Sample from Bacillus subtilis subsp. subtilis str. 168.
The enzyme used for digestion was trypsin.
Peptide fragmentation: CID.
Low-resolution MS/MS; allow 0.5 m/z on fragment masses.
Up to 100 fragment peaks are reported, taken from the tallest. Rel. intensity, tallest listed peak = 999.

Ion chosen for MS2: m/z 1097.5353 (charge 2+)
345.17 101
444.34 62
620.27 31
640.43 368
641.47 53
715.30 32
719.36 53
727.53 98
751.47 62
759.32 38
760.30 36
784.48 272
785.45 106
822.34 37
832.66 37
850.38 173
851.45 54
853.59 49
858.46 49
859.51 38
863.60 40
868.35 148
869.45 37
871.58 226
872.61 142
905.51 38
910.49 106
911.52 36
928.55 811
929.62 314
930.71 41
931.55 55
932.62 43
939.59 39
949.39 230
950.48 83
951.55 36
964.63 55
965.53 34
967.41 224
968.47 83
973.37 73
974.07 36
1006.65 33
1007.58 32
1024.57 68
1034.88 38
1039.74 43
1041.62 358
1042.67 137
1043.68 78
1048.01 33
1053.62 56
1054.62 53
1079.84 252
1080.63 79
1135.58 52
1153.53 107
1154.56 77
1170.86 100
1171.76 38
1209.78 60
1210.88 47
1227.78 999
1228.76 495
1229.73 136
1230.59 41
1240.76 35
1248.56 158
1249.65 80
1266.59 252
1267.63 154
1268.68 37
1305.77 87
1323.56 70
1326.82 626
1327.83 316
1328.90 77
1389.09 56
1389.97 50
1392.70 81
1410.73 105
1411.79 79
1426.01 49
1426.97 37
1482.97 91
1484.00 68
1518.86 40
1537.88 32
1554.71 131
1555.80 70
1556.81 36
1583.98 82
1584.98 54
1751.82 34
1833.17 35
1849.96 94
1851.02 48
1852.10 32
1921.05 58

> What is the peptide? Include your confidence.
1) TFSDC[+57.0215]TGVVGEIGSGSPVVAVR, 99%

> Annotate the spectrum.
345.17 (y3), 444.34 (y4), 640.43 (y6), 641.47 (y6 iso1), 727.53 (y7), 784.48 (y8), 785.45 (y8 iso1), 850.38 (b8-H2O), 851.45 (b8-H2O iso1), 853.59 (y9-H2O), 868.35 (b8), 869.45 (b8 iso1), 871.58 (y9), 910.49 (y10-H2O), 928.55 (y10), 929.62 (y10 iso1), 939.59 (a9), 949.39 (b9-H2O), 950.48 (b9-H2O iso1), 967.41 (b9), 968.47 (b9 iso1), 1041.62 (y11), 1042.67 (y11 iso1), 1135.58 (b11-H2O), 1153.53 (b11), 1154.56 (b11 iso1), 1170.86 (y12), 1171.76 (y12 iso1), 1227.78 (y13), 1228.76 (y13 iso1), 1248.56 (b12-H2O), 1249.65 (b12-H2O iso1), 1266.59 (b12), 1267.63 (b12 iso1), 1323.56 (b13), 1326.82 (y14), 1327.83 (y14 iso1), 1392.70 (b14-H2O), 1410.73 (b14), 1411.79 (b14 iso1), 1482.97 (y16), 1484.00 (y16 iso1), 1554.71 (b16), 1555.80 (b16 iso1), 1583.98 (y17), 1584.98 (y17 iso1), 1849.96 (b19), 1851.02 (b19 iso1), 1921.05 (b20)

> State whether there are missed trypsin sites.
No, none.